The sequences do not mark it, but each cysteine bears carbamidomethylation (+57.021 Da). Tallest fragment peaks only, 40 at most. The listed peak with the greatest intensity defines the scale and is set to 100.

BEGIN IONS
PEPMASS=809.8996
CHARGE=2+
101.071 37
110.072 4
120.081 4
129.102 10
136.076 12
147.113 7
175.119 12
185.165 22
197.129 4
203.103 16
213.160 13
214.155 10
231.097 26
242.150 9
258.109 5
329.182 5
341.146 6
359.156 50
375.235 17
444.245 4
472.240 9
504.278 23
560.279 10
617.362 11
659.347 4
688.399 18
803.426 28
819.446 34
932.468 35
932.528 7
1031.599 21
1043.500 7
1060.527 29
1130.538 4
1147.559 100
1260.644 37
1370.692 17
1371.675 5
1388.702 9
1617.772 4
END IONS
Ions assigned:
- 175.119: y1
- 375.235: y3
- 504.278: y4
- 617.362: y5
- 688.399: y6
- 803.426: y7
- 932.468: y8
- 1060.527: y9
- 1147.559: y10
- 1260.644: y11
- 1388.702: y12
- 231.097: b2
- 359.156: b3
- 472.240: b4
- 1043.500: y9-NH3
- 1130.538: y10-NH3
- 1370.692: y12-H2O
- 1371.675: y12-NH3
- 341.146: b3-H2O
- 203.103: a2
- 444.245: a4
- 214.155: internal-QL-CO
- 242.150: internal-QL
- 258.109: internal-EQ
- 329.182: internal-QLS
- 101.071: Imm-Q
Proposed peptide: TEQLSQEDAIESLR (prob. 0.99)
Modified residues: none; Elemental formula: C66H111N19O28; Monoisotopic mass: 1617.7846 Da; Precursor mass error: +0.0 ppm; Matched intensity: 77%; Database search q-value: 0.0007; Neutral mass: 1617.785 Da

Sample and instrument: Source species: Nicotiana benthamiana. Sample details: material: leaf; extract: streptavidin-enriched biotinylated proteins; treatment: biotin labelling; method: Q Exactive HF, top7; pooled peak list. Digestion enzyme: trypsin. Peaks come from MaxQuant's processed lists, in which most multiply charged fragments are given as 1+.